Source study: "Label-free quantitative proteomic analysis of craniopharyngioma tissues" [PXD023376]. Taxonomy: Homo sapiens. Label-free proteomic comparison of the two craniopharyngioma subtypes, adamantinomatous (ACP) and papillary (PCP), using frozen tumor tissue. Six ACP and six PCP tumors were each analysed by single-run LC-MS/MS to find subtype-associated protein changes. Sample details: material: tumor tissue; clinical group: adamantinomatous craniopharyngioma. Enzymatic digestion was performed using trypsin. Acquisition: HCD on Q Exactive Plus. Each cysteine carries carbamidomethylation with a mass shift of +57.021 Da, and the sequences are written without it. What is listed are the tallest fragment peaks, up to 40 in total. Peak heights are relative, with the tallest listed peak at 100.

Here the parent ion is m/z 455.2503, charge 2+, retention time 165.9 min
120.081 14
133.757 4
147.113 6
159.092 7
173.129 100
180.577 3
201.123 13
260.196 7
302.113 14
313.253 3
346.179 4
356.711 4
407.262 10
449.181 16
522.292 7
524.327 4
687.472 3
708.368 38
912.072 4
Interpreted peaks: y1 +K = 147.11, y2 +L = 260.20, y3 +F = 407.26, y4 +D = 522.29, y5 +W = 708.37, b2 +SL = 201.12, y5-NH3^2 = 346.18, a2 = 173.13, WD internal = 302.11, WDF internal = 449.18, immonium F = 120.08, immonium W = 159.09
Likeliest peptide: SLWDFLK with an M+1 precursor, probable
Matched intensity: 90%
Bond coverage: 5 of 6
Observed mass: 908.486 Da (M+1 peak)